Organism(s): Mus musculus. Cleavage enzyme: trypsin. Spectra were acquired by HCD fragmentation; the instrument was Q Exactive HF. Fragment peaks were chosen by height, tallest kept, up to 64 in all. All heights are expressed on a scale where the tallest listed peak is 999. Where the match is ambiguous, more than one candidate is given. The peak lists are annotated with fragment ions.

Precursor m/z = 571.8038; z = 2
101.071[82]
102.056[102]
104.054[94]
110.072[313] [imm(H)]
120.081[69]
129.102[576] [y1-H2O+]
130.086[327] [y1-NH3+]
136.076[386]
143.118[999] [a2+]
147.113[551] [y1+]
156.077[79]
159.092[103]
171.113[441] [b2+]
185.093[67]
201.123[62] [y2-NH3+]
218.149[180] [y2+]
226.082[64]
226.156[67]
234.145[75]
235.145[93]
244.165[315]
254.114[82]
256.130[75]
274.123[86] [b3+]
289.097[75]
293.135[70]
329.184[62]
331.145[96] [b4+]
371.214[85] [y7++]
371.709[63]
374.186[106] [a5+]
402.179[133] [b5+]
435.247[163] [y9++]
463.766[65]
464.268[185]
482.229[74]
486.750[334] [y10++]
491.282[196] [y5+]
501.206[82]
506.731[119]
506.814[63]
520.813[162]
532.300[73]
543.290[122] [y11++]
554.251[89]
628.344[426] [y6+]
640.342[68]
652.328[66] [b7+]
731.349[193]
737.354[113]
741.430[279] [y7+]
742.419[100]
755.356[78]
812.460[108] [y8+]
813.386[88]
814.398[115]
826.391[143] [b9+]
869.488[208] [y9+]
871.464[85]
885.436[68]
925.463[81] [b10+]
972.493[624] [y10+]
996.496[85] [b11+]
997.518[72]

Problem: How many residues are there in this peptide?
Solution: The peptide has 12 residues.

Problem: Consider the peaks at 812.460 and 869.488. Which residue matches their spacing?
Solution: The match is glycine (G): gap 57.028, residue mass 57.021.

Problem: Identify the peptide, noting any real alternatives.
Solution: GLCGAIHSSVAK 0.99

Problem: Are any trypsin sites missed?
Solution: No site was missed.

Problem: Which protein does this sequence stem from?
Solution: ATP synthase F(1) complex subunit gamma, mitochondrial (Atp5f1c, Q91VR2), residues 101 to 112.

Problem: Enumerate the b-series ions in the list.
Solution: b2, b3, b4, b5, b7, b9, b10 and b11.

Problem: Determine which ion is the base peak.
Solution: The annotation at m/z 143.118 is a2+, which stands for the first 2 residues (GL), charge 1+, minus CO.